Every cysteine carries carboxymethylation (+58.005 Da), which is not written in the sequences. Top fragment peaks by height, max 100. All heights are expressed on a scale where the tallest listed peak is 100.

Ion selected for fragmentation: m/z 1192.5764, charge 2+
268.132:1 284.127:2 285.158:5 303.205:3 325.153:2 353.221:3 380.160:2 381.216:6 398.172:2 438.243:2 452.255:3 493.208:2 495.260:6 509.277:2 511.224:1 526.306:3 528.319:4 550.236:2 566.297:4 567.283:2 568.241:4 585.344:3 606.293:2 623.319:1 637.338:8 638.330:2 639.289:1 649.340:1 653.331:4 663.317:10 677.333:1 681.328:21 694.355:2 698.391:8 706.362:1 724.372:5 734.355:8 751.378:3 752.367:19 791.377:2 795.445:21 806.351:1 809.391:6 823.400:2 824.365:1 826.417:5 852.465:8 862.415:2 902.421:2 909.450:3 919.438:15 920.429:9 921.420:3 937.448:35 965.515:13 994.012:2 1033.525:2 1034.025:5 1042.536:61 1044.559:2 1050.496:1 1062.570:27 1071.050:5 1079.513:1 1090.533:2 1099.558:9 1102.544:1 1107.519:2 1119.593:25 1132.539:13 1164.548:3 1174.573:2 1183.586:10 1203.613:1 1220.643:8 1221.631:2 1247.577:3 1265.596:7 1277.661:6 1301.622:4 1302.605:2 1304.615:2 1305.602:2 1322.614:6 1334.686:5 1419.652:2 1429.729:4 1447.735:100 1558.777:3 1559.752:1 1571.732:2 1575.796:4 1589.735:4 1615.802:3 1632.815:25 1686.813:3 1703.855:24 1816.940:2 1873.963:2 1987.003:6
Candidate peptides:
- GEGGPP(+15.99)GIAGQP(+15.99)GGTGPP(+15.99)GPP(+15.99)GPQGVK	0.90
Chemical formula: C101H158N30O37
Calculated monoisotopic mass: 2383.1404 Da
Share of listed intensity explained: 86%
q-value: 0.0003
Protein: Collagen type III alpha 1 chain (COL3A1, A0A8D2BLC3)
Protein positions: 840-866
Taxon: Sus scrofa
Precursor neutral mass: 2383.138 Da
Marked peaks: int(GPP(+15.99)) at 268.132, int(QGV) at 285.158, y3 at 303.205, int(GGPP(+15.99)) at 325.153, b5-H2O at 380.160, int(PP(+15.99)GI) at 381.216, b5 at 398.172, int(PP(+15.99)GIA) at 452.255, b6-H2O at 493.208, int(PP(+15.99)GIAG) at 509.277, b6 at 511.224, y5 at 528.319, b7-H2O at 550.236, b7 at 568.241, y6 at 585.344, a8 at 653.331, b8-H2O at 663.317, b8 at 681.328, y7 at 698.391, y16++ at 724.372, b9-H2O at 734.355, b9 at 752.367, b10-H2O at 791.377, y8 at 795.445, b10 at 809.391, y9 at 852.465, a11 at 909.450, b11-H2O at 919.438, b11-NH3 at 920.429, b11 at 937.448, y10 at 965.515, y22++ at 994.012, y23-H2O++ at 1033.525, y23-NH3++ at 1034.025, y23++ at 1042.536, b12 at 1050.496, y11 at 1062.570, y24++ at 1071.050, y25++ at 1099.558, b13 at 1107.519, y12 at 1119.593, b14 at 1164.548, precursor-H2O++ at 1183.586, y13-NH3 at 1203.613, y13 at 1220.643, b15-H2O at 1247.577, b15 at 1265.596, y14 at 1277.661, b16 at 1322.614, y15 at 1334.686, y16-H2O at 1429.729, y16 at 1447.735, y17-NH3 at 1558.777, b19-H2O at 1571.732, y17 at 1575.796, b19 at 1589.735, y18-NH3 at 1615.802, y18 at 1632.815, y19-NH3 at 1686.813, y19 at 1703.855, y20 at 1816.940, y21 at 1873.963, y22 at 1987.003

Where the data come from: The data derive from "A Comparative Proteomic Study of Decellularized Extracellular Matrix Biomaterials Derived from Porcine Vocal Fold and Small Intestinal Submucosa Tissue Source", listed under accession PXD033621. Sample: Sus scrofa. Experimental condition: material: small intestinal submucosa; treatment: decellularized (commercial). The digesting enzyme was trypsin. Instrument | Orbitrap Fusion.